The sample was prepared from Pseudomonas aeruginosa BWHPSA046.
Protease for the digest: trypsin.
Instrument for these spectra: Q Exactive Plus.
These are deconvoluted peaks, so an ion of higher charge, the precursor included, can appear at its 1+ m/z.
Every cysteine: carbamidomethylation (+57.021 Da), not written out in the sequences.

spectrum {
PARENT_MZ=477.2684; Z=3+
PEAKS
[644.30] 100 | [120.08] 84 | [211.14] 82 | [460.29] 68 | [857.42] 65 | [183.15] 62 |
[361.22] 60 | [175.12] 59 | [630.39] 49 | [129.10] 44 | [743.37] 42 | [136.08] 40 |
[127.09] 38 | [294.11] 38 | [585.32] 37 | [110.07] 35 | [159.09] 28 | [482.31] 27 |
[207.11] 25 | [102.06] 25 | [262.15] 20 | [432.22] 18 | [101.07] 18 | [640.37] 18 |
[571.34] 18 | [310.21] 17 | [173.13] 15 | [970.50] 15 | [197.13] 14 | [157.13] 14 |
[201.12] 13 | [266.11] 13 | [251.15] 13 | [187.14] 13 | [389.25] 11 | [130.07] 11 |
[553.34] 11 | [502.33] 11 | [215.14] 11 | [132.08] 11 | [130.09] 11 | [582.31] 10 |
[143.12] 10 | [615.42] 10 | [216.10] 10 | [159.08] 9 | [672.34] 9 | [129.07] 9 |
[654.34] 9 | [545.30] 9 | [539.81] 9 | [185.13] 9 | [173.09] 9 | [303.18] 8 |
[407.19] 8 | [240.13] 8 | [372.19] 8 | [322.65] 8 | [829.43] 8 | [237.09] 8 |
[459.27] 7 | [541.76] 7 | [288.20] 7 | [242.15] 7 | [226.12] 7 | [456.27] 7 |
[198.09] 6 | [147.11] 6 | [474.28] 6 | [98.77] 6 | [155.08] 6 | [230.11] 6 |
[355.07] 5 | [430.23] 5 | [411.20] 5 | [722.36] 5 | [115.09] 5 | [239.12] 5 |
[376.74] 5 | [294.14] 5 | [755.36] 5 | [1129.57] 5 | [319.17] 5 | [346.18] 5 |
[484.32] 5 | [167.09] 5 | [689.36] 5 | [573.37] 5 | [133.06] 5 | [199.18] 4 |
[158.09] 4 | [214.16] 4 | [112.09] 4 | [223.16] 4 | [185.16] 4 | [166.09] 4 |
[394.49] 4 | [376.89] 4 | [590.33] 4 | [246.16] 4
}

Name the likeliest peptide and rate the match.
- RLWESQGLVVSR | secure

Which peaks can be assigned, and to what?
175.12 y1
262.15 y2
361.22 y3
460.29 y4
573.37 y5
630.39 y6
456.27 b3
585.32 b4
672.34 b5
857.42 b7
970.50 b8
158.09 y1-NH3
127.09 b2-NH3(2+)
654.34 b5-H2O
829.43 a7
101.07 imm. Q
102.06 imm. E
112.09 imm. R-NH3
159.09 imm. W

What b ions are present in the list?
b3, b4, b5, b7 and b8.

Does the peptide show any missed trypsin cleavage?
1, on the C-terminal side of R1.